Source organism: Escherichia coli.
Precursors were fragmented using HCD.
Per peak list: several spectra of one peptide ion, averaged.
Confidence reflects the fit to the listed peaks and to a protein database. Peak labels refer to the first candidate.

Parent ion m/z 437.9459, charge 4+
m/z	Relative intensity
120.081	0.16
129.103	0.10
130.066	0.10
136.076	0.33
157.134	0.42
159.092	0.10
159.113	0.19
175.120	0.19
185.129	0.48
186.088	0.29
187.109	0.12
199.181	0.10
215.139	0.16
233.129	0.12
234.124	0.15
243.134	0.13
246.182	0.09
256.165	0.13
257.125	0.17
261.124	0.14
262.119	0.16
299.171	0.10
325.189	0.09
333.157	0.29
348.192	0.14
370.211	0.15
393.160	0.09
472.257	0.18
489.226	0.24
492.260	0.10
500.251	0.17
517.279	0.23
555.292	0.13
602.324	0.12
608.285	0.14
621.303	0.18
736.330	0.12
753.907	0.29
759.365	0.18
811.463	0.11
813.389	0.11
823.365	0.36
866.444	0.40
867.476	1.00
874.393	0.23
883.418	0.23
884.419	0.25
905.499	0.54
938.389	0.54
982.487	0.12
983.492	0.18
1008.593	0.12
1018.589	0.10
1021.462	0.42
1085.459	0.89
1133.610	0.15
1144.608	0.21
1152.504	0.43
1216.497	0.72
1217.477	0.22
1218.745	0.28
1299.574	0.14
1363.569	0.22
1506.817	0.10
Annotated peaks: {"175.120": "y1 +R", "492.260": "y4 +AM(ox)V", "621.303": "y5 +E", "736.330": "y6 +D", "823.365": "y7 +S", "938.389": "y8 +D", "1085.459": "y9 +F", "185.129": "b2 +AL", "256.165": "b3 +A", "370.211": "b4 +N", "517.279": "b5 +F", "759.365": "y7-CH4SO", "874.393": "y8-CH4SO", "1021.462": "y9-CH4SO", "500.251": "b5-NH3", "157.134": "a2", "299.171": "internal LAN", "333.157": "internal ANF", "120.081": "Imm-F"}
First choice: ALANFM(ox)FDSDEAM(ox)VR
Conf.: 99%
Theoretical neutral mass: 1747.7546 Da | Matched intensity: 36% | From protein: Chaperone protein ClpB (clpB, P63284) | Position in protein: 617-631 | Protein's organism: Escherichia coli | Order taken from the database: A1-L2, A12-V14